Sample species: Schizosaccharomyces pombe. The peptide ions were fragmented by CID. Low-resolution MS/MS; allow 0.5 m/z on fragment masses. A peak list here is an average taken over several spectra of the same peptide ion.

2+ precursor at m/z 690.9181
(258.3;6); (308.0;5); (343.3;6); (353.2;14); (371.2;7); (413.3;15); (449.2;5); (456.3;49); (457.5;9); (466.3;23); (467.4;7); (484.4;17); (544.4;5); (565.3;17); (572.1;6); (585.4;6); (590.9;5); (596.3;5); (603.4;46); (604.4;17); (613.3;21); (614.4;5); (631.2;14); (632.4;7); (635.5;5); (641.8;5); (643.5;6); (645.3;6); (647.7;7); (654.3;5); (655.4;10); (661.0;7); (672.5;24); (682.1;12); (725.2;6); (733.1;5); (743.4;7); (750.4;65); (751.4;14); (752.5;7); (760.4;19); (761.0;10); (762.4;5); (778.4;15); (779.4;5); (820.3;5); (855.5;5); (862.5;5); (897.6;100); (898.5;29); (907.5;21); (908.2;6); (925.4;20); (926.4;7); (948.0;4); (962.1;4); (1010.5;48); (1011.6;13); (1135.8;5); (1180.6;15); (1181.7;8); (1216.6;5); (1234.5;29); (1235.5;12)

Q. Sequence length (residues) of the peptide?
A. A total of 12 residues.

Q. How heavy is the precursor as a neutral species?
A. 1379.822 Da, from (m/z − 1.00728) × 2.

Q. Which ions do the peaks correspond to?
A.
| m/z | ion |
|---|---|
| 456.3 | y4 |
| 603.4 | y5 |
| 750.4 | y6 |
| 897.6 | y7 |
| 449.2 | y7++ |
| 1010.5 | y8 |
| 1180.6 | y10 |
| 590.9 | y10++ |
| 371.2 | b4 |
| 484.4 | b5 |
| 631.2 | b6 |
| 778.4 | b7 |
| 925.4 | b8 |
| 1135.8 | b10 |
| 1234.5 | b11 |
| 585.4 | y5-H2O |
| 353.2 | b4-H2O |
| 466.3 | b5-H2O |
| 613.3 | b6-H2O |
| 760.4 | b7-H2O |
| 907.5 | b8-H2O |
| 1216.6 | b11-H2O |
| 343.3 | a4 |
| 682.1 | precursor-H2O++ |
| 467.4 | b5-H2O M+1 |
| 604.4 | y5 M+1 |
| 614.4 | b6-H2O M+1 |
| 751.4 | y6 M+1 |
| 779.4 | b7 M+1 |
| 898.5 | y7 M+1 |
| 926.4 | b8 M+1 |
| 1011.6 | y8 M+1 |
| 1181.7 | y10 M+1 |
| 1235.5 | b11 M+1 |

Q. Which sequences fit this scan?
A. SIGLLFFFPLVK, firm, 99%

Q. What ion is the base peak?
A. Ion y7 is the peak at m/z 897.6: the last 7 residues (FFFPLVK), charge 1+.

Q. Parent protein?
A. Uncharacterized serine-rich protein C2F12.03c (SPBC2F12.03c, O14338), residues 634 to 645.

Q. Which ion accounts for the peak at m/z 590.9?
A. The ion y10++ accounts for m/z 590.9: the last 10 residues (GLLFFFPLVK), charge 2+.